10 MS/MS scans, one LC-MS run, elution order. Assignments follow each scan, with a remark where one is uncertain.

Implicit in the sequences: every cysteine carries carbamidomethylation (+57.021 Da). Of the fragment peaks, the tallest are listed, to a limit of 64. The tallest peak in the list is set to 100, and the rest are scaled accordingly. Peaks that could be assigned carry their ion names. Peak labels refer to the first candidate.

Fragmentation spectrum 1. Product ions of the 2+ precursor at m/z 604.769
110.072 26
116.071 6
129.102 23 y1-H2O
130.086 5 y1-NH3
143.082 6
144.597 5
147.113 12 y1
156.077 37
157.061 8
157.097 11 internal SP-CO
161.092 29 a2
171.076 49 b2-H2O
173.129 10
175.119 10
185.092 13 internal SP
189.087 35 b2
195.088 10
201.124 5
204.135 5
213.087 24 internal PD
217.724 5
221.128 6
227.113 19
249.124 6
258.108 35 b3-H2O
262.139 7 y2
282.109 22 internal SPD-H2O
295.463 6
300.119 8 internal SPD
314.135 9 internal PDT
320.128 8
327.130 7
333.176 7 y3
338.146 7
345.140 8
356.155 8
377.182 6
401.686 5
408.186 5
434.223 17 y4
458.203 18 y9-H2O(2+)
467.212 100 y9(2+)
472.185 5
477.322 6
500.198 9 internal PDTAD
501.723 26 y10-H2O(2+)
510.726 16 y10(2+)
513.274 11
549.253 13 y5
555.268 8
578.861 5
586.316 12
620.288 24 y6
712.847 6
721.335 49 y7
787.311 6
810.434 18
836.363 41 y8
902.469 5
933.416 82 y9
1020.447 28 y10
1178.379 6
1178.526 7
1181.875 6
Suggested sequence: TSSPDTADTADK
Conf.: 99%
Other candidates: none close
Formula: C47H77N13O24
Bonds covered: 10 of 11
Neutral mass: 1207.523 Da

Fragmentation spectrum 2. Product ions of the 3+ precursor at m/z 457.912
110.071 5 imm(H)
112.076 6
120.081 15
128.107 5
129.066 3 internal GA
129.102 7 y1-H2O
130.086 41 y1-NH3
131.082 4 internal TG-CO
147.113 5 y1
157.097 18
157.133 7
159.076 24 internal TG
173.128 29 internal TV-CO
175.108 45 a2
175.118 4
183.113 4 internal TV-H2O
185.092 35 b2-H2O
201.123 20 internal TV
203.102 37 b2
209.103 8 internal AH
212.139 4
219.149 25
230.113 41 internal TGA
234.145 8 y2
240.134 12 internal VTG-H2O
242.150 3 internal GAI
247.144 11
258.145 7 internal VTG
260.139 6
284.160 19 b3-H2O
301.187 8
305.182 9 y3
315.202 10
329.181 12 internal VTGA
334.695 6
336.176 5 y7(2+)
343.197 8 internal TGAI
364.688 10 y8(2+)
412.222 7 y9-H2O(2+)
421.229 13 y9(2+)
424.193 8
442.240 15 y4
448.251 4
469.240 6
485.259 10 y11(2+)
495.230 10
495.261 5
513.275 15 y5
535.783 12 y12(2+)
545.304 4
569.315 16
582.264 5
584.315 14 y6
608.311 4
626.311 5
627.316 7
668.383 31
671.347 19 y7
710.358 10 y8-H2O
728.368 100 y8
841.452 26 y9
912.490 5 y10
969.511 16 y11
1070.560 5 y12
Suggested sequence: TTVTGAIGSAAHASK
Conf.: 99%
Other candidates: none close
Formula: C57H98N18O21
Bonds covered: 13 of 14
Neutral mass: 1370.714 Da

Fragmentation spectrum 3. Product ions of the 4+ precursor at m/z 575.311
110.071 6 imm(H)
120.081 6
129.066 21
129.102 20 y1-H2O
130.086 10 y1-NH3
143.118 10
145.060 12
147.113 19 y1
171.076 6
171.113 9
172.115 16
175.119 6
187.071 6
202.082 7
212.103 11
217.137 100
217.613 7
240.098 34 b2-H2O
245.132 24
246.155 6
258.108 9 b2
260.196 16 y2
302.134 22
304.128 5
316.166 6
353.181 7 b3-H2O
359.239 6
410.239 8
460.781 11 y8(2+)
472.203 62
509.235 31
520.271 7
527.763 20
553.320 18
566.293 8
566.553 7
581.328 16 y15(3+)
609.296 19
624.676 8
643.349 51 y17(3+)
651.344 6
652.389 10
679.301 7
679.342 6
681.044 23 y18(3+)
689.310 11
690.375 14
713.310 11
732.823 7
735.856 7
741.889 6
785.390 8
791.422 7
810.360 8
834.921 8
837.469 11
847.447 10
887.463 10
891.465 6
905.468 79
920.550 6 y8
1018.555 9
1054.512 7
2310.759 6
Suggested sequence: EQLGEGAK(gg)KGEHPDHLVVIK
Conf.: 50%
Other candidates: EQLGEGAKK(gg)GEHPDHLVVIK (confidence 40%)
The peaks do not settle the modification site.
Neutral mass: 2297.215 Da

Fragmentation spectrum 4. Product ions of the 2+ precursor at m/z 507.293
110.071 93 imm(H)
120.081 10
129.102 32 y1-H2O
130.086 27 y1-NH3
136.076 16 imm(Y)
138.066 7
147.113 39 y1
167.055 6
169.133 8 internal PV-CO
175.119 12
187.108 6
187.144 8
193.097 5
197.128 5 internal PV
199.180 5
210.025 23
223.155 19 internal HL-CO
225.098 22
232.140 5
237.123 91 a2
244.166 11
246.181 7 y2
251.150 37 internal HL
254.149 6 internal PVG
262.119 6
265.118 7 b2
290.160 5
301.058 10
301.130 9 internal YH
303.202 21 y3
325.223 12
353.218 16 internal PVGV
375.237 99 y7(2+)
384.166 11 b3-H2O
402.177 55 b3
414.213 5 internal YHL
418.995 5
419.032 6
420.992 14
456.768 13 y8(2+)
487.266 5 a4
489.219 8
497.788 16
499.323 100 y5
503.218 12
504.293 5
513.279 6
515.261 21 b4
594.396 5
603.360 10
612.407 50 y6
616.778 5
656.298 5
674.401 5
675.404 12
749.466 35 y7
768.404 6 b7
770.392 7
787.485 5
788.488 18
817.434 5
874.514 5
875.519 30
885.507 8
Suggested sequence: TYHLPVGVK
Conf.: 99%
Other candidates: none close
Formula: C48H76N12O12
Bonds covered: 7 of 8
Neutral mass: 1012.571 Da

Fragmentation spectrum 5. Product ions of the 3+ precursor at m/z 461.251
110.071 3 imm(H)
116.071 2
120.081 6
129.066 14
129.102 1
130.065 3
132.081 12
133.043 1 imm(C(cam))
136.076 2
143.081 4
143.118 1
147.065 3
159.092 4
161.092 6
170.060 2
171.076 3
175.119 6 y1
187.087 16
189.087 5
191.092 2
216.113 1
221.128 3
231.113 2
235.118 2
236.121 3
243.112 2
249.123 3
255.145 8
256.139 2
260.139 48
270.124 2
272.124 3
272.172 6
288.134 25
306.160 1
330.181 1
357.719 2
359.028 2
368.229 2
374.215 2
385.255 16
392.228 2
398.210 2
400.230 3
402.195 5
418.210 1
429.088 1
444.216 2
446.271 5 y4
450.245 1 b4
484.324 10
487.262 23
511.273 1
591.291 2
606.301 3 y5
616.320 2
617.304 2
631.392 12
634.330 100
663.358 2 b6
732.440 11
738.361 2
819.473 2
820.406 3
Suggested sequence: LAHQVNLCSALR
Conf.: 90%
Other candidates: none close
Formula: C58H100N20O17S
Bonds covered: 5 of 11
Neutral mass: 1380.731 Da
Probable co-eluting peptide: TSTFVPLR [z=2] - 189.09 = b2, 385.26 = y3, 484.32 = y4, 631.39 = y5, 732.44 = y6, 819.47 = y7

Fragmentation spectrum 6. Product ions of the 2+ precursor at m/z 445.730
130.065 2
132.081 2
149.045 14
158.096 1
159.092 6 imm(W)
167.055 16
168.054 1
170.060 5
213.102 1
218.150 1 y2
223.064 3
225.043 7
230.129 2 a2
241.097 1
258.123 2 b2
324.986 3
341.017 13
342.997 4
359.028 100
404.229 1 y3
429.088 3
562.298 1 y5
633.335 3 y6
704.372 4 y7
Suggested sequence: WAASAWAK
Conf.: 90%
Other candidates: none close
Formula: C43H59N11O10
Bonds covered: 5 of 7
Neutral mass: 889.445 Da

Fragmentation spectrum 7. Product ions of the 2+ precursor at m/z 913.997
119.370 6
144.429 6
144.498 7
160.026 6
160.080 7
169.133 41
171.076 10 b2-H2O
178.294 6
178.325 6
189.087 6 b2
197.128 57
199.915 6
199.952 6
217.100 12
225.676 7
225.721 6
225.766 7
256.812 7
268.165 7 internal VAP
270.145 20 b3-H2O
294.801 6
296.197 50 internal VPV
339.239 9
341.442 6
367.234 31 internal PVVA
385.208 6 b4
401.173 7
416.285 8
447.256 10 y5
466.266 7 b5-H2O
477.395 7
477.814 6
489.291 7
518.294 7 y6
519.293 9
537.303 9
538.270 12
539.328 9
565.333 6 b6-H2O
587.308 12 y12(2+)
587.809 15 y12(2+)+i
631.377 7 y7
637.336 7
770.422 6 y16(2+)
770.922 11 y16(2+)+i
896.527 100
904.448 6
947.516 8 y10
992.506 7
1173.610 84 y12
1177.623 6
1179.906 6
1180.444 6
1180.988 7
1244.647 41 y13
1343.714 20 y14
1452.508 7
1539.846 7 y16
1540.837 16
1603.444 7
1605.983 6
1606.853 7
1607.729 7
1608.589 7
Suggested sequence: STVPVVAPESTQLAGSGVK
Conf.: 99%
Other candidates: none close
Formula: C79H135N21O28
Bonds covered: 10 of 18
Neutral mass: 1825.979 Da

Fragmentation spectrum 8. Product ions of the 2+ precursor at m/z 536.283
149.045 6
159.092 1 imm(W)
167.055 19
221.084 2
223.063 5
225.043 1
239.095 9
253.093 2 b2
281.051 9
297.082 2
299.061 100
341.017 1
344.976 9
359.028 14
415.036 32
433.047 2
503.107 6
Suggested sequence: DHWYPLLK
Conf.: 60%
Other candidates: none close
Neutral mass: 1070.551 Da

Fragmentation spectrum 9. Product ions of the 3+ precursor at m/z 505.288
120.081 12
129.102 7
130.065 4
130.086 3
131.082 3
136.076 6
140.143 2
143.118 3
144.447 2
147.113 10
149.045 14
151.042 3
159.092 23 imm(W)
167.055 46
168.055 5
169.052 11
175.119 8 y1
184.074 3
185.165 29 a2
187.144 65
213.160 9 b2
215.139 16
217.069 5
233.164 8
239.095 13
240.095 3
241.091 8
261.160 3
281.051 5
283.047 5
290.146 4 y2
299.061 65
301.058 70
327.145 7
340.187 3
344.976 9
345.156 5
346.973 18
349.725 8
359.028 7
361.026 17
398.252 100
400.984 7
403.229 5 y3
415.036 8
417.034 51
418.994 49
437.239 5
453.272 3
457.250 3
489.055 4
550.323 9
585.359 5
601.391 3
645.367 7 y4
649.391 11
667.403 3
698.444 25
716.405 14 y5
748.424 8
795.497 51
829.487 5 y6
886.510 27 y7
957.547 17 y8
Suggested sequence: VLGTWAGLAK(gg)IDR
Conf.: 99%
Other candidates: none close
Formula: C68H112N20O19
Bonds covered: 9 of 12
Neutral mass: 1512.842 Da

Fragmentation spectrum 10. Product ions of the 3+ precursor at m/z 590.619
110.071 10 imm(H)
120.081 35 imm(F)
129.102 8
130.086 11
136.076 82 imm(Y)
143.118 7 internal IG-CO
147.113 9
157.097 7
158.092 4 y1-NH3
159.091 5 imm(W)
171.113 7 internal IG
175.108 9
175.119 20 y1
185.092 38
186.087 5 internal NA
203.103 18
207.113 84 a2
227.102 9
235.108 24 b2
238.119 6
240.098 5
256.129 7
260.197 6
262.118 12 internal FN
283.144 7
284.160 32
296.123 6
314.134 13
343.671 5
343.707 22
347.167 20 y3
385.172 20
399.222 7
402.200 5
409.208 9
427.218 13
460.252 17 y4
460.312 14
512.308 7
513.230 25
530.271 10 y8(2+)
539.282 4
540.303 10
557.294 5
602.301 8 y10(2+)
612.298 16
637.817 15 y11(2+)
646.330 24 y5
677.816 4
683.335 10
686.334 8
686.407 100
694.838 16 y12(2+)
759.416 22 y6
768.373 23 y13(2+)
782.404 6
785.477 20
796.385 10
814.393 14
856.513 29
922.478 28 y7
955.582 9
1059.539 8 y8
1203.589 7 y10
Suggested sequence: AYFNAGSHYLWIGDR
Conf.: 99%
Other candidates: none close
Formula: C83H112N22O22
Bonds covered: 11 of 14
Neutral mass: 1768.835 Da
Probable co-eluting peptide: TTVPSAEQVAVPESLLK [z=3] - 147.11 = y1, 203.10 = b2, 260.20 = y2, 399.22 = b4, 460.31 = y4, 557.29 = b6, 686.33 = b7, 686.41 = y6, 785.48 = y7, 814.39 = b8, 856.51 = y8, 955.58 = y9

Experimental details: The biological source of the sample is Phaffia rhodozyma. The digesting enzyme was trypsin. Instrument: Q Exactive HF-X (fragmentation by HCD).